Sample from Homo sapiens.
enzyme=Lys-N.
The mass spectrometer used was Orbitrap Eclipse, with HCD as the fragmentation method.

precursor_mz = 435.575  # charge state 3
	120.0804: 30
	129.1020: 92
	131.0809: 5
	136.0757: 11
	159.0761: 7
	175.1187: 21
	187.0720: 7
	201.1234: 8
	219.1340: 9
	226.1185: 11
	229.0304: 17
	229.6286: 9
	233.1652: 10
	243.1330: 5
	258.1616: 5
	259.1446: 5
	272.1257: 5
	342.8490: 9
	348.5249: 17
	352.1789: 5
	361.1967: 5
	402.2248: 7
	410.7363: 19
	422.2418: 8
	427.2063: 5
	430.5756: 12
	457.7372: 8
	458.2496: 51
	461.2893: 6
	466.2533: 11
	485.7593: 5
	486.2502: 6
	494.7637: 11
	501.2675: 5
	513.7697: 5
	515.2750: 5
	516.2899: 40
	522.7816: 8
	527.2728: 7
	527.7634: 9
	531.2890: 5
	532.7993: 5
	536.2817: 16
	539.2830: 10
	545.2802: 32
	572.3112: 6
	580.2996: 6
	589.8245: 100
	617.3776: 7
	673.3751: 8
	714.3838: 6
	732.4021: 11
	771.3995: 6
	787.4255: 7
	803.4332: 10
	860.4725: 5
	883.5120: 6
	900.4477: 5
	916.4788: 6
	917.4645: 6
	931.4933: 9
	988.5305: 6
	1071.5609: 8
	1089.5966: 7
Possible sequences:
#1 KFLENKSPWR, 0.99
PTMs: none
Elemental formula: C61H93N17O15
Backbone bonds with an ion: 7 of 9
Stretches of unproven order: K1-F2, L3-E4
Labelled peaks: 120.0804 -> immonium F, 175.1187 -> y1+, 229.6286 -> y3++, 258.1616 -> b2-H2O+, 259.1446 -> b2-NH3+, 361.1967 -> y2+, 458.2496 -> y3+, 501.2675 -> b4-NH3+, 515.2750 -> y8++, 527.2728 -> y4-H2O+, 545.2802 -> y4+, 580.2996 -> y9-NH3++, 673.3751 -> y5+, 787.4255 -> y6+
Probably co-isolated: KGFKGVDAQGTLS (3+), giving 219.1340 -> y2+, 461.2893 -> b4+, 617.3776 -> b6+, 732.4021 -> b7+, 803.4332 -> b8+, 931.4933 -> b9+